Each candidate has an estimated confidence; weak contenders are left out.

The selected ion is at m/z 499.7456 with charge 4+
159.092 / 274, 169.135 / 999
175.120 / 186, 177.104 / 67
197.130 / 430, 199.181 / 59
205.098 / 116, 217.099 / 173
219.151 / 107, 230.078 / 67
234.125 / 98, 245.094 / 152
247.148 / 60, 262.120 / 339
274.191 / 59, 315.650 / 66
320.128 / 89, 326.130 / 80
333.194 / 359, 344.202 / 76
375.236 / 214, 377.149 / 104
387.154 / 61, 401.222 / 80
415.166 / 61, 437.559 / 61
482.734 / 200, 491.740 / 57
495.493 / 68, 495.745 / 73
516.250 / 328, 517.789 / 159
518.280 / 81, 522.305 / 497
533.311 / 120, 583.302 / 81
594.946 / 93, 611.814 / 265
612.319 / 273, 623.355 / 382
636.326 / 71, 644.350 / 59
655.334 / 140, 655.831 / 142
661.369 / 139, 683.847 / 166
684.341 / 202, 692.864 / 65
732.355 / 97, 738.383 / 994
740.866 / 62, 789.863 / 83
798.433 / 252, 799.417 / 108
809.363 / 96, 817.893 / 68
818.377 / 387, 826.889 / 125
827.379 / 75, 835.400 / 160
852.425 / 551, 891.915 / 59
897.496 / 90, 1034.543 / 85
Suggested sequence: PVFGDNGSGMHVHQSIWK
Estimated confidence: 0.99
PTMs: none; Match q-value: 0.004; Organism: Methylocystis rosea; Order not shown by the fragments: P1-V2, S15-I16, W17-K18
Annotation: 333.194 y2 | 533.311 y4 | 661.369 y5 | 798.433 y6 | 897.496 y7 | 1034.543 y8 | 517.789 y8 2+ | 583.302 y9 2+ | 611.814 y10 2+ | 655.334 y11 2+ | 683.847 y12 2+ | 740.866 y13 2+ | 826.889 y15 2+ | 197.130 b2 | 344.202 b3 | 401.222 b4 | 516.250 b5 | 644.350 y5-NH3 | 732.355 y13-NH3 2+ | 789.863 y14-NH3 2+ | 817.893 y15-H2O 2+ | 818.377 y15-NH3 2+ | 891.915 y16-NH3 2+ | 169.135 a2 | 495.493 precursor-NH3 4+ | 177.104 int. FG-CO | 205.098 int. FG | 219.151 int. VF-CO | 230.078 int. DN | 247.148 int. VF | 320.128 int. FGD | 326.130 int. GMH | 159.092 immonium W | 495.745 precursor-NH3 4+ isotope | 612.319 y10 2+ isotope | 655.831 y11 2+ isotope

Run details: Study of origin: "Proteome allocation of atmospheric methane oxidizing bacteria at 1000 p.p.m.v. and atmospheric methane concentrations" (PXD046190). Species listed for the study: Methylocystis rosea SV97 and Methylocapsa palsarum. The study asks how atmospheric methane-oxidizing bacteria adjust their proteome to grow on air. Filter cultures of three strains (Methylocapsa gorgona MG08, Methylocystis rosea SV97, Methylocapsa palsarum NE2) were grown on air (~1.9 p.p.m.v. CH4) for seven months or on ~1000 p.p.m.v. CH4 in air for two weeks. Their proteomes were compared by label-free LC-MS/MS. Sample conditions: strain: MG08; material: cells from filter culture. The sample was digested using trypsin. Run on Orbitrap Exploris 480, fragmented with HCD.